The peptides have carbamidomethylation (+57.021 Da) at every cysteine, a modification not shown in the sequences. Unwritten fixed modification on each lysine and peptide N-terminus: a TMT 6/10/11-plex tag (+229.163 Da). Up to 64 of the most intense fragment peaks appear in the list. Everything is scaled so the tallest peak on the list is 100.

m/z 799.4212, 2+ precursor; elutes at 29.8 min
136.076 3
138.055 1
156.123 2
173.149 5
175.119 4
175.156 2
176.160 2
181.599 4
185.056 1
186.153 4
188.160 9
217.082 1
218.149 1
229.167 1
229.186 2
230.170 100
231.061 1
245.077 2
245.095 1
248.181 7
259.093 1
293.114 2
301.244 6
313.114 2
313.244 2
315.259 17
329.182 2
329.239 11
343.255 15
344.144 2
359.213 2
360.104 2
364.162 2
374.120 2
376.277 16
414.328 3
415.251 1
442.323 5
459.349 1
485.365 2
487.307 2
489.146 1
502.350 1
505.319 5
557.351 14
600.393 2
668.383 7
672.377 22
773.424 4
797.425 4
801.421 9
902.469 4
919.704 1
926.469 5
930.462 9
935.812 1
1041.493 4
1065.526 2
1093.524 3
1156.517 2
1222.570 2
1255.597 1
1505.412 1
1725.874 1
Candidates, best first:
1. IVDDEEYEK, strong, 95%
Calculated mass: 1596.8289 Da
Intensity explained: 75%
Backbone bonds with an ion: 8 of 8
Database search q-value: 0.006
From protein: Sodium/calcium exchanger 2 (Slc8a2, P48768)
Position in protein: 595-603
Assignments: 136.076 = imm. Y; 217.082 = int DE-CO; 230.170 = tag ion; 231.061 = int DD; 245.077 = int DE; 259.093 = int EE; 293.114 = int EY; 315.259 = a1; 343.255 = b1; 360.104 = int DDE; 374.120 = int DEE; 376.277 = y1; 414.328 = a2; 442.323 = b2; 487.307 = y2-H2O; 489.146 = int DDEE; 505.319 = y2; 557.351 = b3; 668.383 = y3; 672.377 = b4; 773.424 = a5; 797.425 = y4; 801.421 = b5; 902.469 = a6; 926.469 = y5; 930.462 = b6; 1041.493 = y6; 1065.526 = a7; 1093.524 = b7; 1156.517 = y7; 1222.570 = b8; 1255.597 = y8

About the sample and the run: The sample comes from Rattus norvegicus. The sample: material: whole brain. Protease used: trypsin. The measurements used Orbitrap Fusion as the mass spectrometer and HCD for fragmentation.